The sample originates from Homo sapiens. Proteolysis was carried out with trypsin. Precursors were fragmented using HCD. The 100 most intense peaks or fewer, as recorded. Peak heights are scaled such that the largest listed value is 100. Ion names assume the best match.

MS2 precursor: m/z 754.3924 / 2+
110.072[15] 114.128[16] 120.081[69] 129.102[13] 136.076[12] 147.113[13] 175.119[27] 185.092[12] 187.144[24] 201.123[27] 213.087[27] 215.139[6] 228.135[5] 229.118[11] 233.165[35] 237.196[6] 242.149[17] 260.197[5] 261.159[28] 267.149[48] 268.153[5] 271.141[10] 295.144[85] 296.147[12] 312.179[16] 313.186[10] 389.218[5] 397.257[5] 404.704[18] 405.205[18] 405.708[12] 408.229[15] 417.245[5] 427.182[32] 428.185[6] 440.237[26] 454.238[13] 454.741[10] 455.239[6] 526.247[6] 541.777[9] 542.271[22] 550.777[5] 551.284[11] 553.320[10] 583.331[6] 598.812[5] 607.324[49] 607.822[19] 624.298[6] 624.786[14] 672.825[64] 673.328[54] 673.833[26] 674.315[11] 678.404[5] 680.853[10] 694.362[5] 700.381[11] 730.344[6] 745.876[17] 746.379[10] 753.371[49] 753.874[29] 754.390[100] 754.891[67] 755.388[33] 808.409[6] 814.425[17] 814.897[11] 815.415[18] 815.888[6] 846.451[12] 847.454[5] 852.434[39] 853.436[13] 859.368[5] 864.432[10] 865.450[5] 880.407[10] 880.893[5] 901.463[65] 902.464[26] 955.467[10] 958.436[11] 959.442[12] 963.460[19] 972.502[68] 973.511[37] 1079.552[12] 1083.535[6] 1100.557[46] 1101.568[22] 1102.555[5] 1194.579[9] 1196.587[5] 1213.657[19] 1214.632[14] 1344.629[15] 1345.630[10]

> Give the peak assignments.
175.119: y1 +R
312.179: y2 +H
440.237: y3 +Q
553.320: y4 +I
700.381: y5 +F
814.425: y6 +N
901.463: y7 +S
972.502: y8 +A
1100.557: y9 +Q
550.777: y9^2
1213.657: y10 +L
680.853: y11^2 +F
295.144: b2 +FF
408.229: b3 +L
607.324: b5 +QA
694.362: b6 +S
808.409: b7 +N
955.467: b8 +F
1083.535: y9-NH3
541.777: y9-H2O^2
542.271: y9-NH3^2
598.812: y10-NH3^2
267.149: a2
745.876: p-NH3^2
754.390: p^2
233.165: FL-CO internal
242.149: LQ internal
261.159: FL internal
313.186: LQA internal
389.218: FLQ internal
110.072: immonium H
120.081: immonium F
268.153: a2 M+1
296.147: b2 M+1
746.379: p-NH3^2 M+1
754.891: p^2 M+1
755.388: p^2 M+2
902.464: y7 M+1
973.511: y8 M+1
1101.568: y9 M+1

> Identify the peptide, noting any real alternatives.
FFLQASNFIQHR
Reliability: 99%

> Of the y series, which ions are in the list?
y1, y2, y3, y4, y5, y6, y7, y8, y9, y10 and y11.

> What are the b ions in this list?
b2, b3, b5, b6, b7 and b8.

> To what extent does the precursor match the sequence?
Expected m/z 754.3939; deviation -1.9 ppm.

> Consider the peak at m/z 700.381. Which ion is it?
m/z 700.381 is identified as y5, representing the last 5 residues (FIQHR), charge 1+.